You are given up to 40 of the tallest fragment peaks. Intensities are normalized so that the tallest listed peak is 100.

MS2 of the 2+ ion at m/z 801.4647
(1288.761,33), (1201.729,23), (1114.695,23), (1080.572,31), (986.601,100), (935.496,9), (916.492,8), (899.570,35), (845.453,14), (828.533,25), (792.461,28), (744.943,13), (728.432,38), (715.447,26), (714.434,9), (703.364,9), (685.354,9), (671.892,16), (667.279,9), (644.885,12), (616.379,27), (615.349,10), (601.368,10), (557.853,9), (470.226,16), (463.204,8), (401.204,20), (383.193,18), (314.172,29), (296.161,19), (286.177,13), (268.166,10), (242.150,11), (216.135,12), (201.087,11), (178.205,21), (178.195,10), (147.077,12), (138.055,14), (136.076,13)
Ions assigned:
- y9, 986.601
- b14^2, 728.432
- y8, 899.570
- y12, 1288.761
- b3, 314.172
- precursor-H2O^2, 792.461
- y5, 616.379
- y6, 715.447
- y7, 828.533
- y10, 1114.695
- y11, 1201.729
- b4, 401.204
- b3-H2O, 296.161
- b4-H2O, 383.193
- b5-H2O, 470.226
- b13^2, 671.892
- y14^2, 744.943
- a3, 286.177
- y12^2, 644.885
- SK internal, 216.135
- y1, 147.077
- b2, 201.087
- y2-H2O, 242.150
- y11^2, 601.368
- b12^2, 615.349
- b7-H2O, 685.354
- b7, 703.364
- y10^2, 557.853
Interpretation: [Acetyl]-ASLSSKSALVSRLLQ (confidence 0.99)
PTMs: acetylation on the N-terminus; Precursor error: +0.0 ppm; Explained intensity: 80%; Bonds covered: 13 of 14; Neutral mass: 1600.915 Da; Residues the ladder does not order: S11-R12

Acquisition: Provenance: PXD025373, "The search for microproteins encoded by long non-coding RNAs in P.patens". Sample organism: Physcomitrium patens. Recorded for this sample: material: gametophore; extract: endogenous peptides. Note that the peptides were measured with no protease digestion. Fragmentation by HCD; spectra measured on Q Exactive HF.